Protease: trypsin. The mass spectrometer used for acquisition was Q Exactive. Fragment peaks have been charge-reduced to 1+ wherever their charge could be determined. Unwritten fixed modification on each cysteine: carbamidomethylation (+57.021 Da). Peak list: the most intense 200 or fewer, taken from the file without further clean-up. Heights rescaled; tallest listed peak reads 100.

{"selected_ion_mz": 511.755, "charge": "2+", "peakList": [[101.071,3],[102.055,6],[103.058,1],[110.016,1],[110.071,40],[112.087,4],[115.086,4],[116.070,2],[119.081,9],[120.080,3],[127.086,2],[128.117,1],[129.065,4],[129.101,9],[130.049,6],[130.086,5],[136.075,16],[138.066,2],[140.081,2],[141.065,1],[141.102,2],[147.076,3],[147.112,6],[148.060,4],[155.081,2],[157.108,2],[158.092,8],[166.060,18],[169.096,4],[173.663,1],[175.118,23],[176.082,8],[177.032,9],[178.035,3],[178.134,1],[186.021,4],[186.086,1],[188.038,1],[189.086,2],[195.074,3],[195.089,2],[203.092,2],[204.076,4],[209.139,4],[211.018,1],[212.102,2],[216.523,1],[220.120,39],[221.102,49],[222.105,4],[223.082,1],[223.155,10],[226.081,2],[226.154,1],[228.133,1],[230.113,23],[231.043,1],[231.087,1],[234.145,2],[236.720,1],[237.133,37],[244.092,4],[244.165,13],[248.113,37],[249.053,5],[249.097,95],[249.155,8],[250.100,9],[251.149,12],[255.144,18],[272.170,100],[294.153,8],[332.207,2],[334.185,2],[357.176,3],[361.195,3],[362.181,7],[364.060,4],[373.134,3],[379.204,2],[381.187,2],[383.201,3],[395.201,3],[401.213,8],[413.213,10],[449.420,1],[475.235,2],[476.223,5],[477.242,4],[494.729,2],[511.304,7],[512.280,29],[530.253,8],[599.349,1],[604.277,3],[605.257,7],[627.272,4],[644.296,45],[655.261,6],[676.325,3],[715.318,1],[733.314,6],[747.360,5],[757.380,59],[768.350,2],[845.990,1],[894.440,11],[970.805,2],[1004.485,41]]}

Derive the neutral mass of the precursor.
1021.495 Da, the result of (m/z minus 1.00728) times 2.

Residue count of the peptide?
Its length is 8 residues.

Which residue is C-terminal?
Arginine, R.

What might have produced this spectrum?
QHINEEPR (high)

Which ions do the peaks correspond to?
y1 175.12, y2 272.17, y3 401.21, y4 530.25, y5 644.30, y6 757.38, y7 894.44, b3 379.20, y1-H2O 157.11, y1-NH3 158.09, y2-NH3 255.14, y3-H2O 383.20, y5-NH3 627.27, b2-H2O 248.11, b2-NH3 249.10, b3-H2O 361.20, b3-NH3 362.18, b4-H2O 475.24, b4-NH3 476.22, b5-H2O 604.28, a1 101.07, internal HI-CO 223.16, internal NE-H2O 226.08, internal IN 228.13, internal NE 244.09, internal HI 251.15, internal INE 357.18, internal NEE 373.13, imm. E 102.06, imm. H 110.07, imm. R-NH3 112.09, imm. E iso1 103.06, b2-NH3 iso1 250.10